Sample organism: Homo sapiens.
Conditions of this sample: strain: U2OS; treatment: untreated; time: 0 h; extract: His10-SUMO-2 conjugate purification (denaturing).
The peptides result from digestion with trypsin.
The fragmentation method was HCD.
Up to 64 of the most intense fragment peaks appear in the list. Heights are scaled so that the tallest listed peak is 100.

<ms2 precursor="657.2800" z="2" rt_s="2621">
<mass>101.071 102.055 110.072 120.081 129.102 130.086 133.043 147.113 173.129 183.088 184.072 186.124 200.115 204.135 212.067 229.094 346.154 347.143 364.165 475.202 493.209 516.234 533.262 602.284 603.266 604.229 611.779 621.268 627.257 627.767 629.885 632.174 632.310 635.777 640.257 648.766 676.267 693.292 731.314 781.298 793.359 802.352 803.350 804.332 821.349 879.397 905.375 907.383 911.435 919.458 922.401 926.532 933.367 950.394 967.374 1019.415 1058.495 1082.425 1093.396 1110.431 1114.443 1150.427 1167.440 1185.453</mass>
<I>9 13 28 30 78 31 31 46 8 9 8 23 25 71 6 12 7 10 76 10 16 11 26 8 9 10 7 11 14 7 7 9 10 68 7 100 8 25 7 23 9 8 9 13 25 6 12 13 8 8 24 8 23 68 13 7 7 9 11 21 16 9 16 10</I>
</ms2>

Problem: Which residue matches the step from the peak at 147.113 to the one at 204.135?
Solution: Difference 57.022, in line with glycine (G) (residue mass 57.021).

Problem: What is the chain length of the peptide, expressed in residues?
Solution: Number of residues: 9.

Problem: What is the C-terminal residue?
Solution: Lysine (K).

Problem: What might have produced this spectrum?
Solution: [Carbamyl]-RFWC[Carbamidomethyl]QEC[Carbamidomethyl]GK, near certain, 99%

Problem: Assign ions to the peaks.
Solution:
101.071 immonium Q
102.055 immonium E
120.081 immonium F
129.102 y(1)-H2O
130.086 y(1)-NH3
133.043 immonium C(cam)
147.113 y(1)
186.124 y(2)-H2O
200.115 b(1)
204.135 y(2)
346.154 y(3)-H2O
364.165 y(3)
475.202 y(4)-H2O
493.209 y(4)
516.234 b(3)-NH3
533.262 b(3)
621.268 y(5)
648.766 prec-NH3(2+)
676.267 b(4)-NH3
693.292 b(4)
781.298 y(6)
793.359 a(5)
803.350 b(5)-H2O
804.332 b(5)-NH3
821.349 b(5)
922.401 a(6)
933.367 b(6)-NH3
950.394 b(6)
967.374 y(7)
1082.425 a(7)
1093.396 b(7)-NH3
1110.431 b(7)
1114.443 y(8)
1150.427 b(8)-NH3
1167.440 b(8)

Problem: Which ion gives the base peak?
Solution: m/z 648.766 is identified as prec-NH3(2+), representing the whole peptide after loss of ammonia.

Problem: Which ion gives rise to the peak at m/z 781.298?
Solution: m/z 781.298 is labelled y(6), which refers to the last 6 residues (CQECGK), charge 1+.